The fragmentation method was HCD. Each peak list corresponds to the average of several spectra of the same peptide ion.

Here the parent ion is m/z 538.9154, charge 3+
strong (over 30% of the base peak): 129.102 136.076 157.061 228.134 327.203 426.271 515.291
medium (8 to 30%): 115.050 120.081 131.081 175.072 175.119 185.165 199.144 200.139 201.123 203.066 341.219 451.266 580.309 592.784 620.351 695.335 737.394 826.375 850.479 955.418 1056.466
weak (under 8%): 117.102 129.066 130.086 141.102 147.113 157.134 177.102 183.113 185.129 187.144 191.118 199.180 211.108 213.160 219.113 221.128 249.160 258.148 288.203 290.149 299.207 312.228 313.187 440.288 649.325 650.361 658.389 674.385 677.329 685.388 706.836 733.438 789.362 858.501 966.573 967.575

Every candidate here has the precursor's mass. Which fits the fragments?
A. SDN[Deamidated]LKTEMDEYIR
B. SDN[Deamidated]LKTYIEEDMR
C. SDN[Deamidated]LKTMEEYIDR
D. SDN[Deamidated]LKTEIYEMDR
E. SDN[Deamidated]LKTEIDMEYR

A.

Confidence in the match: near certain
Peak labels:
imm Y: 136.076
a2: 175.072
y1: 175.119
b2: 203.066
y2: 288.203
y3: 451.266
y4: 580.309
y9 2+: 592.784
y10 2+: 649.325
y5-H2O: 677.329
y5: 695.335
y11 2+: 706.836
b7: 789.362
y6: 826.375
y7: 955.418
y8: 1056.466